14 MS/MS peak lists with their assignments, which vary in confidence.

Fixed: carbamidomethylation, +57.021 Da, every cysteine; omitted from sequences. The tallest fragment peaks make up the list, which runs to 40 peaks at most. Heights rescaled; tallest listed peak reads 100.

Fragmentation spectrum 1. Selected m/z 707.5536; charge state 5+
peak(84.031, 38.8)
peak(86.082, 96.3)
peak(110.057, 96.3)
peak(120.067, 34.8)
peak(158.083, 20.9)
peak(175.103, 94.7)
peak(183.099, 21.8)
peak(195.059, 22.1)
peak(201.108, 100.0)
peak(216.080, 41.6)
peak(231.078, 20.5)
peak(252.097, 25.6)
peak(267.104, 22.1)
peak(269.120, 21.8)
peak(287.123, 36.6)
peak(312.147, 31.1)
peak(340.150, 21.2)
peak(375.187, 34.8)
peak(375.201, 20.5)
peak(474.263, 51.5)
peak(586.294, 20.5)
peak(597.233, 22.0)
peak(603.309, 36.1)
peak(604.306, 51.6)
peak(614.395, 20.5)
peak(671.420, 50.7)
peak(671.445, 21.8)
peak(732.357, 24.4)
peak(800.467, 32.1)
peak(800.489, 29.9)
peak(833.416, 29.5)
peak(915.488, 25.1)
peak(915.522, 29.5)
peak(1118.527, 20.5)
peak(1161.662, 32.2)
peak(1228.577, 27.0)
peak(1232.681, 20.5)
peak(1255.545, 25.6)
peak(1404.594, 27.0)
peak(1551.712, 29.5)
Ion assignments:
614.395 → y(5)
671.420 → y(6)
800.467 → y(7)
915.488 → y(8)
1232.681 → y(11)
Candidate peptides:
1. SAIANAEHNYEM[+15.9949]DANNLVISQAFVDEGPTLKR, 60%

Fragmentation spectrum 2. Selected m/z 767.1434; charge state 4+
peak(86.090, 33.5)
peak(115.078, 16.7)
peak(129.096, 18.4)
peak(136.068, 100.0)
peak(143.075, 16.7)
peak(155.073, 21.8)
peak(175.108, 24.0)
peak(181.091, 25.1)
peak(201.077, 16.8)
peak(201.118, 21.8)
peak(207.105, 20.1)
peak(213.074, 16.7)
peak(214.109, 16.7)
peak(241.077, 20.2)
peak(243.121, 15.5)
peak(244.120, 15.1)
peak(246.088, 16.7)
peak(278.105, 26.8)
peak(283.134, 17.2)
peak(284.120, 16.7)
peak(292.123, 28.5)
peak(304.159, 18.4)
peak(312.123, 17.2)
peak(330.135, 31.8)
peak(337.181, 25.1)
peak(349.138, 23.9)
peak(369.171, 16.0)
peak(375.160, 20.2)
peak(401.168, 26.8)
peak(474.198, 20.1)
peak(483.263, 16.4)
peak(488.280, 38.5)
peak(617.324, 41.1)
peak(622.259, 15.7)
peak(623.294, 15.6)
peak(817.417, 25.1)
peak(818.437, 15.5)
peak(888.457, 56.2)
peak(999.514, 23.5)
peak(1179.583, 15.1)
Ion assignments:
304.159 → y(2)
401.168 → internal AAEE
474.198 → b(5)-17
488.280 → y(4)
617.324 → y(5)
622.259 → b(6)
817.417 → y(7)
888.457 → y(8)
1179.583 → y(10)
Candidate peptides:
1. AAAYNMPGVTVDGKDILAVYQAAEEAIER, 90%

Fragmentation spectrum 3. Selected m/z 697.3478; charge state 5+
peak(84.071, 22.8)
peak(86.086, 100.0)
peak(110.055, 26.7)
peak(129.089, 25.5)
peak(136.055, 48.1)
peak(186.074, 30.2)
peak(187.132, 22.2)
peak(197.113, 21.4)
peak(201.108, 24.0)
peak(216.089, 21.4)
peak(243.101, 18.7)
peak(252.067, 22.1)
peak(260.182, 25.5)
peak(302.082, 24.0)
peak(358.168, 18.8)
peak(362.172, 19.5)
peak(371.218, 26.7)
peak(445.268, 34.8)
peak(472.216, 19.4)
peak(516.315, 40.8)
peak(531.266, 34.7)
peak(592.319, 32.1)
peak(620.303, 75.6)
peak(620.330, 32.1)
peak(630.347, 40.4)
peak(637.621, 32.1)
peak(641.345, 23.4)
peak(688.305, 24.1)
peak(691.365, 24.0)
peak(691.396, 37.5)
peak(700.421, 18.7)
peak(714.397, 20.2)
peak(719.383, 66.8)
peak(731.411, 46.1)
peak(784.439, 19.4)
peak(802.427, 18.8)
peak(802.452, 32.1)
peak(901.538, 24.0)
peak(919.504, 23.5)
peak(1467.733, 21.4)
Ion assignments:
445.268 → y(4)
516.315 → y(5)
531.266 → b(5)-18
592.319 → y(12)-17^2+
620.303 → b(6)
630.347 → y(6)
637.621 → b(17)^3+
641.345 → b(12)-98^2+
719.383 → b(7)
731.411 → y(7)
784.439 → y(8)-18
802.452 → y(8)
919.504 → b(9)
1467.733 → y(28)^2+
Candidate peptides:
1. RAGYTAVISHRS[+79.9663]GETEDSTIADIAVATNAGQIK, 40%
2. RAGYTAVISHRSGETEDS[+79.9663]TIADIAVATNAGQIK, 15%
3. RAGYTAVIS[+79.9663]HRSGETEDSTIADIAVATNAGQIK, 10%
4. RAGYTAVISHRSGETEDST[+79.9663]IADIAVATNAGQIK, 10%
The site of the modification is ambiguous.

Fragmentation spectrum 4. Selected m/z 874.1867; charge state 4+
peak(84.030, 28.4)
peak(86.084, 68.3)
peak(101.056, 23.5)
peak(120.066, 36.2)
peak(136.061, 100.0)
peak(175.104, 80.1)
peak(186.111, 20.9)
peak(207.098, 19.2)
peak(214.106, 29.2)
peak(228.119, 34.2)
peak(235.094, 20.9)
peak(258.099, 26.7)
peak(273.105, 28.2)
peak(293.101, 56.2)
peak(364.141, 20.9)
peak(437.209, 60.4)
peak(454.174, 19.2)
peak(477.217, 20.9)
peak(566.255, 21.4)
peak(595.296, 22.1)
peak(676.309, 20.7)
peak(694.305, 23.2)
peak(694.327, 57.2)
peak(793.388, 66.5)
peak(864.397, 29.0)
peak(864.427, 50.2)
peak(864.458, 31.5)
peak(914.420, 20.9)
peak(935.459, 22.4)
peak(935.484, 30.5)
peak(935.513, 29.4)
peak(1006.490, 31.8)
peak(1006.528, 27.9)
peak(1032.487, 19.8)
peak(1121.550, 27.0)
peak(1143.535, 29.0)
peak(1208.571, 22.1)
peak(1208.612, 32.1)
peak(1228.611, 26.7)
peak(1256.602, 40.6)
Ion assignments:
437.209 → y(3)
566.255 → y(4)
676.309 → y(5)-18
694.305 → y(5)
793.388 → y(6)
864.427 → y(7)
914.420 → b(15)-18^2+
935.459 → y(8)
1006.490 → y(9)
1208.571 → y(11)
Candidate peptides:
1. LAYEINDFRDGFYQIVNVQSDAAAVQEFDR, 90%

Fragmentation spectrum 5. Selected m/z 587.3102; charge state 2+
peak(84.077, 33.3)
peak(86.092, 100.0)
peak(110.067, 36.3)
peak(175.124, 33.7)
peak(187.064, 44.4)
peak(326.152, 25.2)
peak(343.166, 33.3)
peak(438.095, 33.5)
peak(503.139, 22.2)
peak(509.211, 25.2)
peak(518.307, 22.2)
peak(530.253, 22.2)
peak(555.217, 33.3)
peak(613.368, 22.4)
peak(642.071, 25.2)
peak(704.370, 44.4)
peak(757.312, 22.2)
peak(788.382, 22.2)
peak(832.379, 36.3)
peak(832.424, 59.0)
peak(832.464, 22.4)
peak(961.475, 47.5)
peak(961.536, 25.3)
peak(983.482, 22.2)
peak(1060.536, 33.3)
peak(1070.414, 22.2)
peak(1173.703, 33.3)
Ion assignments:
704.370 → y(6)
832.424 → y(8)
961.475 → y(9)
1060.536 → y(10)
Candidate peptides:
1. IVEGAGETLER, 90%

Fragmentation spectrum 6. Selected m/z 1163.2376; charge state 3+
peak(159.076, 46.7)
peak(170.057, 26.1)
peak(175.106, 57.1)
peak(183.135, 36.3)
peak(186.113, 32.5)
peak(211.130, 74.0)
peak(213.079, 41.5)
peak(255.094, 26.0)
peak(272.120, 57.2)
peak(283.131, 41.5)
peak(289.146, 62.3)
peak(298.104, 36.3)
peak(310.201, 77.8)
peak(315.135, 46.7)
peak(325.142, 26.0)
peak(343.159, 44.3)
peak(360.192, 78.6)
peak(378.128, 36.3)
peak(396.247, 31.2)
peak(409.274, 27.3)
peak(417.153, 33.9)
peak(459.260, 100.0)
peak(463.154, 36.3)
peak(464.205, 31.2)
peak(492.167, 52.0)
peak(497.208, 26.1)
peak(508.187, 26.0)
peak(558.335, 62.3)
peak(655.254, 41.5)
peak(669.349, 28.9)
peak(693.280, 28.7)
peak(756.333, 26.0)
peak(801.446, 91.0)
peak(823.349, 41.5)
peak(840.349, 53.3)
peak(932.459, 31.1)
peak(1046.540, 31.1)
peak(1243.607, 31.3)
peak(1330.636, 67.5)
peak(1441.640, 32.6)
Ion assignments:
558.335 → y(5)
693.280 → b(6)
840.349 → b(7)
932.459 → y(8)
Candidate peptides:
1. GKYDDNFPLVVWQTGSGTQSNM[+15.9949]NMNEVVANR, 55%

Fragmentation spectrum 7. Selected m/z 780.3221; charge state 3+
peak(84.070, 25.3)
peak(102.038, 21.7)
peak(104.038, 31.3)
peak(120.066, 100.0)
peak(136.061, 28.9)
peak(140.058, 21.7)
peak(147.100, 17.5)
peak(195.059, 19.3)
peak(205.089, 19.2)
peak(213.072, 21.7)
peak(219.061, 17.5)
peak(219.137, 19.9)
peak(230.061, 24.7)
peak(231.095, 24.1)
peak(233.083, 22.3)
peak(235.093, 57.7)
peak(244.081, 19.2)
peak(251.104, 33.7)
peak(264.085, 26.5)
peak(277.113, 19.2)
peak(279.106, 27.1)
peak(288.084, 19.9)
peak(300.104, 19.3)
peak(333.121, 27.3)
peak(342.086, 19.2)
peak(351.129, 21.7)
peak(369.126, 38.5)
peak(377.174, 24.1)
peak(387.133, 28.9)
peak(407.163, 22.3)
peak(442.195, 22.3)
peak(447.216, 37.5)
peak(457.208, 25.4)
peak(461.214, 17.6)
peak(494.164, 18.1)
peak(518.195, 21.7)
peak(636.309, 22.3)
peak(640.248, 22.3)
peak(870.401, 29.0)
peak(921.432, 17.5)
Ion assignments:
231.095 → b(2)
457.208 → y(3)
518.195 → b(5)-18
Candidate peptides:
1. ETSSMFVTMFESM[+15.9949]DNEYM[+15.9949]K, 35%
2. ETSSMFVTM[+15.9949]FESMDNEYM[+15.9949]K, 20%
The site of the modification is ambiguous.

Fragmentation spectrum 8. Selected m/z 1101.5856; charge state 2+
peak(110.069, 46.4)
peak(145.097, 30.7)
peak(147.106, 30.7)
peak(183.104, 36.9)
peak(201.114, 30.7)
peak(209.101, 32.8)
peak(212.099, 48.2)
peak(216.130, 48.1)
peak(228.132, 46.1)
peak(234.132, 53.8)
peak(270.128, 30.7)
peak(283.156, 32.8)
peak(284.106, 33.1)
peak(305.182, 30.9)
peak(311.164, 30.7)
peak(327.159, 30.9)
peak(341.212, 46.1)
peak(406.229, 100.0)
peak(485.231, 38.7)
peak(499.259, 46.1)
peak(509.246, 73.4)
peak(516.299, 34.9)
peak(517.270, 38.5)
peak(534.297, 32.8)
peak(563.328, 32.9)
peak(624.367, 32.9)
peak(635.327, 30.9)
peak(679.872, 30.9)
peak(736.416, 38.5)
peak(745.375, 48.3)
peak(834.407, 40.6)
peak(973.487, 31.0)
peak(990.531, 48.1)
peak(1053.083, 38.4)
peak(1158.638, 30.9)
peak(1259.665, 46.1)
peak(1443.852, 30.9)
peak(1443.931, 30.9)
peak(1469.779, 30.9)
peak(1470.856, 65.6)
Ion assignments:
110.069 → imm(H)
305.182 → y(3)
406.229 → y(4)
517.270 → y(5)-17
534.297 → y(5)
679.872 → b(14)-98^2+
736.416 → b(15)-98^2+
834.407 → b(9)-98
990.531 → b(10)-98
1259.665 → b(13)-98
Candidate peptides:
1. VT[+79.9663]ADSGIHARPATVLVQTASK, 40%
2. VTADS[+79.9663]GIHARPATVLVQTASK, 35%
3. VTADSGIHARPAT[+79.9663]VLVQTASK, 15%
The site of the modification is ambiguous.

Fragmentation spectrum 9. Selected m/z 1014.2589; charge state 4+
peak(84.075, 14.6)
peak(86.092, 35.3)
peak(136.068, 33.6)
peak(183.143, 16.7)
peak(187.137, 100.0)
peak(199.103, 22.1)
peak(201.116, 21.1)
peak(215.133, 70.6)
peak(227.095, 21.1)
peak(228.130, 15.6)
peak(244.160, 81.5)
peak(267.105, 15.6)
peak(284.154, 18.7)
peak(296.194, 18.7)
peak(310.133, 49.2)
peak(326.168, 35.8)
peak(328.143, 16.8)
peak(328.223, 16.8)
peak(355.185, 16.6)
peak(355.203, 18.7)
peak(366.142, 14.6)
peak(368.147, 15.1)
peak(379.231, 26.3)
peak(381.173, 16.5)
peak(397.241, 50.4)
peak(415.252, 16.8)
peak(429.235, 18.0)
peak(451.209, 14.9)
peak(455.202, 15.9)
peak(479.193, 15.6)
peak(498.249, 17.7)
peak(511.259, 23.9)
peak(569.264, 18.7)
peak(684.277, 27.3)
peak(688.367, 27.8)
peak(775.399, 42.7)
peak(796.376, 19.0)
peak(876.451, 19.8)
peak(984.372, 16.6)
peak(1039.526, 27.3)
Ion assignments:
328.223 → b(3)
355.203 → y(3)-17
397.241 → b(4)-18
415.252 → b(4)
511.259 → y(10)-18^2+
569.264 → internal PLDEN
688.367 → y(7)
775.399 → y(8)
876.451 → y(9)
1039.526 → y(10)
Candidate peptides:
1. TILSLPLDENDEGNPETAVTAENLAYMIYTSGTTGQPK, 60%

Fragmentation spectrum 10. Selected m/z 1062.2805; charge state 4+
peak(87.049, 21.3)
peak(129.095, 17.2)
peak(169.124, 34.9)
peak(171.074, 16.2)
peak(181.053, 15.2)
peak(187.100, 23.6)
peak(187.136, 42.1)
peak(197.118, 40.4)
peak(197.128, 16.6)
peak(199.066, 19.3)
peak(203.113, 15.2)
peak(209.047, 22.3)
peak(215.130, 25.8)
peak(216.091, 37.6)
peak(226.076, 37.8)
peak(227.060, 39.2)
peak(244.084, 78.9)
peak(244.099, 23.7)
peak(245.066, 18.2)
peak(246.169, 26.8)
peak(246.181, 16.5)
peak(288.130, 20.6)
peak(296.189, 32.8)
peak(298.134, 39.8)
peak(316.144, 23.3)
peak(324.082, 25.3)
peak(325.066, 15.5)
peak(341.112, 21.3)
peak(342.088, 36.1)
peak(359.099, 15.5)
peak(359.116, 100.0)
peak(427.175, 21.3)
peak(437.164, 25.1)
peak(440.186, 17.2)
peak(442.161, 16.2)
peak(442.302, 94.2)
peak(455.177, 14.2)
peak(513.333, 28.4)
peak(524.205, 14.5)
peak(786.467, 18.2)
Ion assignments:
246.181 → y(2)
341.112 → b(3)-18
342.088 → b(3)-17
359.116 → b(3)
440.186 → b(4)-18
442.302 → y(4)
513.333 → y(5)
786.467 → y(7)
Candidate peptides:
1. NEDVTIVMGVNEDQFDAERHVIISNASCTTNCLAPVVK, 60%

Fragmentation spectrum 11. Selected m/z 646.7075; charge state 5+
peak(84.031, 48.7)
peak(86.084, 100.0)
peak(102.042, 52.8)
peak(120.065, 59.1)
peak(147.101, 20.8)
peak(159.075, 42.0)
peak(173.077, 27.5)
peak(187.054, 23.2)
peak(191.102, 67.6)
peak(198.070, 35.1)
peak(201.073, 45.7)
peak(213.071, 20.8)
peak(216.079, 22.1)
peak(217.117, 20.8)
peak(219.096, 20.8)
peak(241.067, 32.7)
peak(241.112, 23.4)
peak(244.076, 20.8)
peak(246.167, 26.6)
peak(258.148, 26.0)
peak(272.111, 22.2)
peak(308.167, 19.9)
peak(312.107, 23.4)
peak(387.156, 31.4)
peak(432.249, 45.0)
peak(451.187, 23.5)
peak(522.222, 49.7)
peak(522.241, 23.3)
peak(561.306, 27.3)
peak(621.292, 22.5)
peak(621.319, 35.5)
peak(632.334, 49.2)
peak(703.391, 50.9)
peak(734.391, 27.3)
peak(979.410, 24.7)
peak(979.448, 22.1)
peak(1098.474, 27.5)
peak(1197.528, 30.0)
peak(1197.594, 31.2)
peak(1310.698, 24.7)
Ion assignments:
561.306 → y(4)
632.334 → y(5)
1197.528 → b(11)
Candidate peptides:
1. AFNEDPDTHAVIMIGEIGGTAEEEAAEWVK, 60%

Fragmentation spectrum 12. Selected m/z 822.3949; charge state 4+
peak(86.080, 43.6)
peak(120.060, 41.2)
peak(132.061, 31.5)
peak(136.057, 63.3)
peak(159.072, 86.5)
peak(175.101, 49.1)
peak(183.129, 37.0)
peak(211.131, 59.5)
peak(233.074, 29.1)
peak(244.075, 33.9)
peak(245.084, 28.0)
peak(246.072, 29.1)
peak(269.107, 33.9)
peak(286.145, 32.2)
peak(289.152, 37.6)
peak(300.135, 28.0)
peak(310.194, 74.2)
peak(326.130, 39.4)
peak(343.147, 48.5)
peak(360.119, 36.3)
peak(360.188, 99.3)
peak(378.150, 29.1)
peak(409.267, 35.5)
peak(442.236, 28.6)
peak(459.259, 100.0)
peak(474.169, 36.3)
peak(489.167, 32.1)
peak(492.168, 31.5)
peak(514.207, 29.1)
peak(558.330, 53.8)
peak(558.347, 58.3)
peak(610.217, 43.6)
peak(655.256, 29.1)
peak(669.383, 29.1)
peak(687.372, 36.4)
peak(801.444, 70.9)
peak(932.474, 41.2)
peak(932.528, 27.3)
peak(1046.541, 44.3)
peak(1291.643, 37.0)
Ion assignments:
442.236 → y(4)-17
459.259 → y(4)
558.330 → y(5)
687.372 → y(6)
932.474 → y(8)
Candidate peptides:
1. YDDNFPLVVWQTGSGTQSNMNMNEVVANR, 60%

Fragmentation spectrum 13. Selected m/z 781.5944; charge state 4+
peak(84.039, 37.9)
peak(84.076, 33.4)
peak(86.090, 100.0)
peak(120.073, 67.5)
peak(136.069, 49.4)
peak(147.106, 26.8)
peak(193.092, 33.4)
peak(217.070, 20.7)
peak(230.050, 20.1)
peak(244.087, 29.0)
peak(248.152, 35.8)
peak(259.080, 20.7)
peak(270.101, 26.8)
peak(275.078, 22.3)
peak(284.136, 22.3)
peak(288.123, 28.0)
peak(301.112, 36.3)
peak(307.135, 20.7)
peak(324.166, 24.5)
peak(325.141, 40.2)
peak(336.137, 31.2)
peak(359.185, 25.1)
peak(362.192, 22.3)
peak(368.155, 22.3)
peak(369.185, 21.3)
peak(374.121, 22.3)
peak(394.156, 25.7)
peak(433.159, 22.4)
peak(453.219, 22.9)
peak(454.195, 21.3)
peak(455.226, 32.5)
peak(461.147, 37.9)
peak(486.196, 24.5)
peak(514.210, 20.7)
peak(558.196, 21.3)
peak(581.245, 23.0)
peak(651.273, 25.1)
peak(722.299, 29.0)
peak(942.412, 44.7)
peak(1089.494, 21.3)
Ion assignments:
288.123 → b(3)
359.185 → y(3)-18
651.273 → y(5)
942.412 → y(8)
Candidate peptides:
1. EGTMSDEEIEAIGAGDQGLMFGYACNETK, 60%

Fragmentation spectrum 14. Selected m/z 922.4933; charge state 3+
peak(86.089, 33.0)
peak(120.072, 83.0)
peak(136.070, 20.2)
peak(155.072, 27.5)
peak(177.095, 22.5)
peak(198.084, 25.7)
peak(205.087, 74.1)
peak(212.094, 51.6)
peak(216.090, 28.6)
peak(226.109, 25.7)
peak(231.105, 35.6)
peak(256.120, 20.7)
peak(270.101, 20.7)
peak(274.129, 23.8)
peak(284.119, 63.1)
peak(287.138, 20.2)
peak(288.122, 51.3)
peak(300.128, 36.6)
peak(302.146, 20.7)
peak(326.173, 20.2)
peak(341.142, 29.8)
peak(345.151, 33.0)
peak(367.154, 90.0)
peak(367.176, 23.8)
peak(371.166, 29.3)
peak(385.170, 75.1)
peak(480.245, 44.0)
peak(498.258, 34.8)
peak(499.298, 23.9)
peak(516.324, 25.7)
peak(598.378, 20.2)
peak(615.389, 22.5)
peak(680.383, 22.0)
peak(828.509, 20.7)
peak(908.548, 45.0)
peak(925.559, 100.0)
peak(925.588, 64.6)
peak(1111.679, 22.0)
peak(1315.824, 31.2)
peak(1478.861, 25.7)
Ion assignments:
287.138 → internal GASA
345.151 → b(4)-18
385.170 → internal PGET
498.258 → internal PGETI
499.298 → y(4)-17
516.324 → y(4)
598.378 → y(5)-17
615.389 → y(5)
680.383 → internal PNVVNR
828.509 → y(7)
908.548 → y(8)-17
925.559 → y(8)
1111.679 → y(10)
Candidate peptides:
1. FGASAPGETIINEYGFSVPNVVNRVK, 60%

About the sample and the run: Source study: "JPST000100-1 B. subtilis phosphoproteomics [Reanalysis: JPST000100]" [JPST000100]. The sample originates from Bacillus subtilis. Digestion of the proteins employed trypsin. Data acquired on TripleTOF 5600.